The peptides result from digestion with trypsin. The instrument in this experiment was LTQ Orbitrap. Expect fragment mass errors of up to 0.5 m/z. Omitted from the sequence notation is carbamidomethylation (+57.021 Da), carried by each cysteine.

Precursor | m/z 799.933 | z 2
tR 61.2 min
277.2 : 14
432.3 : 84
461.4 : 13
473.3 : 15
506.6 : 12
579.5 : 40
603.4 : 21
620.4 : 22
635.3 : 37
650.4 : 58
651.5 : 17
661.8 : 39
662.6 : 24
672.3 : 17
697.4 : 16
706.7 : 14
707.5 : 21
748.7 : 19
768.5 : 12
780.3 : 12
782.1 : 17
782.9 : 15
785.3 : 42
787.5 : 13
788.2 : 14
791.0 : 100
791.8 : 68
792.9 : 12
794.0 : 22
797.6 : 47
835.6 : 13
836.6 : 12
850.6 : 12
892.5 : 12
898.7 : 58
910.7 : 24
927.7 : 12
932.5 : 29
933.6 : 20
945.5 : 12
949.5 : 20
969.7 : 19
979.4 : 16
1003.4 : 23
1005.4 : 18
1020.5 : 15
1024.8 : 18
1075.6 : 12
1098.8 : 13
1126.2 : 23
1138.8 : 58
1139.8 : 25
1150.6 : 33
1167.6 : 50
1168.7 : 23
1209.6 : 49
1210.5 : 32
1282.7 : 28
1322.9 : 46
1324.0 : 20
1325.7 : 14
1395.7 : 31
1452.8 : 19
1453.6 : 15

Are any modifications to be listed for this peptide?
No, none.

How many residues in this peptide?
Residues: 14.

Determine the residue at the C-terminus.
Lysine, i.e. K.

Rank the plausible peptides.
IYLANNLFAFDLGK
Estimated confidence: confident, 99%

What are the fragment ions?
- y4, 432.3
- y5, 579.5
- y6, 650.4
- y7, 797.6
- y8, 910.7
- y9, 1024.8
- y10, 1138.8
- y11, 1209.6
- y12, 1322.9
- y12 2+, 661.8
- b2, 277.2
- b4, 461.4
- b8, 949.5
- b9, 1020.5
- b10, 1167.6
- b11, 1282.7
- b12, 1395.7
- b13, 1452.8
- y8-H2O, 892.5
- b6-NH3, 672.3
- b8-NH3, 932.5
- b10-NH3, 1150.6
- precursor-H2O 2+, 791.0
- y6 isotope, 651.5
- b8-NH3 isotope, 933.6
- y10 isotope, 1139.8
- b10 isotope, 1168.7
- y11 isotope, 1210.5
- y12 isotope, 1324.0
- b13 isotope, 1453.6